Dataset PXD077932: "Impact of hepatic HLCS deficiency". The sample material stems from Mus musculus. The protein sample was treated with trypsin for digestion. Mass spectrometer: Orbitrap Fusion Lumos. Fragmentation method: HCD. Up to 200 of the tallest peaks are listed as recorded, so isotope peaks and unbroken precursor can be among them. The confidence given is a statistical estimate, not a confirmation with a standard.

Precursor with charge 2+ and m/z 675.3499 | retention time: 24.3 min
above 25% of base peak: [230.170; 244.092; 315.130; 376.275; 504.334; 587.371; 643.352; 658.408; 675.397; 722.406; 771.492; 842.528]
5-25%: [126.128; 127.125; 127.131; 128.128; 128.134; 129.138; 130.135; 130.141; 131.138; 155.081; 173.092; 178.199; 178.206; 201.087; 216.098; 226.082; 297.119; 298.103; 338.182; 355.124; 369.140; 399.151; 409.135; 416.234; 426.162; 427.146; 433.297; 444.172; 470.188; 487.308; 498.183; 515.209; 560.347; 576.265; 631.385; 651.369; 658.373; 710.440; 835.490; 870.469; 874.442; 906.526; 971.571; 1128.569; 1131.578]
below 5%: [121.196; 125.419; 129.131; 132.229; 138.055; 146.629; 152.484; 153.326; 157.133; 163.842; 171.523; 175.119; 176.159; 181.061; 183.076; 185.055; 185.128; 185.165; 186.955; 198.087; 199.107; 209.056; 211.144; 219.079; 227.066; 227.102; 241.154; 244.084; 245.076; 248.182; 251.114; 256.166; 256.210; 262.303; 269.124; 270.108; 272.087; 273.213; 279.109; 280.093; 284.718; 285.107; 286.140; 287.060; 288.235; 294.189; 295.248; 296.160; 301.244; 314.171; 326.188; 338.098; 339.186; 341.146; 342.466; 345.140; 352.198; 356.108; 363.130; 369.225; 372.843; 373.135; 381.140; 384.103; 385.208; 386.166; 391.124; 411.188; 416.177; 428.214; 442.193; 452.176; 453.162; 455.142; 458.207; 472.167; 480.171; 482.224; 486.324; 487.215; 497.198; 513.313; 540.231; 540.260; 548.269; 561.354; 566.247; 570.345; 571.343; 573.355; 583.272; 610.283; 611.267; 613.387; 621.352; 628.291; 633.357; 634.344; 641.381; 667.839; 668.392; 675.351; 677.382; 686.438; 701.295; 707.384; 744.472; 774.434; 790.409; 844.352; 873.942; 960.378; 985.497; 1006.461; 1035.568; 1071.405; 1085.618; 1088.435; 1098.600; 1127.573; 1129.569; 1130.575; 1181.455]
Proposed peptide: AENEALAM(+15.99)QK(+229.16), 0.99
Modifications: oxidation on M8 and a TMT 6/10/11-plex tag on K10; Chemical formula: C53[13C]4H97N14[15N]O20S; Calculated monoisotopic mass: 1348.6860 Da; Precursor mass error: -0.5 ppm; Bond coverage: 8 of 9; Protein match: B-cell receptor-associated protein 31 (Bcap31, Q61335); Location: 204-213; Measured neutral mass: 1348.685 Da
Peaks accounted for:
  126.128 tag reporter
  127.125 tag reporter
  127.131 tag reporter
  128.128 tag reporter
  128.134 tag reporter
  129.131 tag reporter
  129.138 tag reporter
  130.135 tag reporter
  130.141 tag reporter
  131.138 tag reporter
  173.092 a2
  183.076 b2-H2O
  201.087 b2
  230.170 whole tag
  256.166 int ALA
  296.160 int EAL-H2O
  297.119 b3-H2O
  298.103 b3-NH3
  314.171 int EAL
  315.130 b3
  355.124 int ENE-H2O
  373.135 int ENE
  376.275 y1
  385.208 int EALA
  416.177 a4
  426.162 b4-H2O
  427.146 b4-NH3
  428.214 int NEAL
  444.172 b4
  486.324 y2-H2O
  487.215 a5
  487.308 y2-NH3
  497.198 b5-H2O
  498.183 b5-NH3
  504.334 y2
  515.209 b5
  587.371 y3-CH4SO
  610.283 b6-H2O
  611.267 b6-NH3
  628.291 b6
  633.357 y3-H2O
  634.344 y3-NH3
  643.352 precursor-CH4SO^2+
  651.369 y3
  658.408 y4-CH4SO
  675.351 precursor^2+
  722.406 y4
  771.492 y5-CH4SO
  835.490 y5
  842.528 y6-CH4SO
  906.526 y6
  971.571 y7-CH4SO
  1035.568 y7
  1085.618 y8-CH4SO